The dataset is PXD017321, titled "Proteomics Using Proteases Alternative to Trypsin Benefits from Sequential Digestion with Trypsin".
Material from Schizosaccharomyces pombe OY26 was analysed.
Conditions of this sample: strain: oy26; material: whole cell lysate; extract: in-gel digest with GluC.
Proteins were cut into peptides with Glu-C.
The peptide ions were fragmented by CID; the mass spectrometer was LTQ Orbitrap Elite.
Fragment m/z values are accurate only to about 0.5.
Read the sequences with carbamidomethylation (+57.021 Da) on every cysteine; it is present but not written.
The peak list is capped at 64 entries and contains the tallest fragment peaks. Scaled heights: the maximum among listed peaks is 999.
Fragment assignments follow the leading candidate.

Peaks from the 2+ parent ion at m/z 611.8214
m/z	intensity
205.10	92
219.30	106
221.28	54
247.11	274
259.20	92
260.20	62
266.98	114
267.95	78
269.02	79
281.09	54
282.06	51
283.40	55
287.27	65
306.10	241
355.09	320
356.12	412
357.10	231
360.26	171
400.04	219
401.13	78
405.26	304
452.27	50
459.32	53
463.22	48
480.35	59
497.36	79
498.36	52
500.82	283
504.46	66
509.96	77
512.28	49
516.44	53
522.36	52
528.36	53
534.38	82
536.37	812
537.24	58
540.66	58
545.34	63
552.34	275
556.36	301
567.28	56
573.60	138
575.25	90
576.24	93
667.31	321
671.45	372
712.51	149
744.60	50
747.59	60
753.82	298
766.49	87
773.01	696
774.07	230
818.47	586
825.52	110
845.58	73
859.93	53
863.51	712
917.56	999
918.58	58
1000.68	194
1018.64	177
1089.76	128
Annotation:
m/z 205.10: y2
m/z 306.10: y3
m/z 405.26: y4
m/z 552.34: y5
m/z 667.31: y6
m/z 766.49: y7
m/z 863.51: y8
m/z 247.11: b2
m/z 360.26: b3
m/z 556.36: b5
m/z 671.45: b6
m/z 818.47: b7
m/z 917.56: b8
m/z 1018.64: b9
m/z 1089.76: b10
m/z 534.38: y5-H2O
m/z 845.58: y8-H2O
m/z 1000.68: b9-H2O
m/z 219.30: a2
m/z 528.36: a5
m/z 918.58: b8 isotope
Best hit: VFLPVDFVTAD (confidence 0.99)
PTMs: none; Formula: C59H87N11O17; Error: +0.1 ppm; Matched intensity: 49%; Bonds covered: 9 of 10; Source protein: Phosphoglycerate kinase (pgk1, O60101); Protein positions: 277-287; Peptide ends: one end was not made by the enzyme